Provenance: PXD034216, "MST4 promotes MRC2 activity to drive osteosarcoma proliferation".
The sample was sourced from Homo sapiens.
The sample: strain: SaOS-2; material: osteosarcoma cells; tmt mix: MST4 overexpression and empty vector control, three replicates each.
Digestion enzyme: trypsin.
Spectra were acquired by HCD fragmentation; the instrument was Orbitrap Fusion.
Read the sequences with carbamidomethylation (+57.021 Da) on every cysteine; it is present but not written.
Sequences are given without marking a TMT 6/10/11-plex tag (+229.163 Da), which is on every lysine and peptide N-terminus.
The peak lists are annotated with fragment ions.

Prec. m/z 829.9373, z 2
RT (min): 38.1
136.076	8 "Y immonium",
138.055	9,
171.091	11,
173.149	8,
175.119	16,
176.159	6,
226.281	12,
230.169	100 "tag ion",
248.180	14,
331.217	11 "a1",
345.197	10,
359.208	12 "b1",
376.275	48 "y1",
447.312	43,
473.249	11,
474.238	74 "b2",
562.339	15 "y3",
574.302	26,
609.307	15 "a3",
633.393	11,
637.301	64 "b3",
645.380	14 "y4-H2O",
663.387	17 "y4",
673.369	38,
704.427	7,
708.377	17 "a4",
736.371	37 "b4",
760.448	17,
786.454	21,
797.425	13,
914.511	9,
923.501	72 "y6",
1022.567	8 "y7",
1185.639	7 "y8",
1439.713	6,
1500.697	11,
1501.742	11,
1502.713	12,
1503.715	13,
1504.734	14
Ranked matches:
#1 EDYVPYTGEK: almost certain
PTMs: only the fixed ones
Elemental formula: C70[13C]8H117N13[15N]2O24
Theoretical neutral mass: 1657.8605 Da
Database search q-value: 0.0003
Source protein: Tropomodulin-3 (TMOD3, Q9NYL9)
Taxon: Homo sapiens
Neutral mass: 1657.860 Da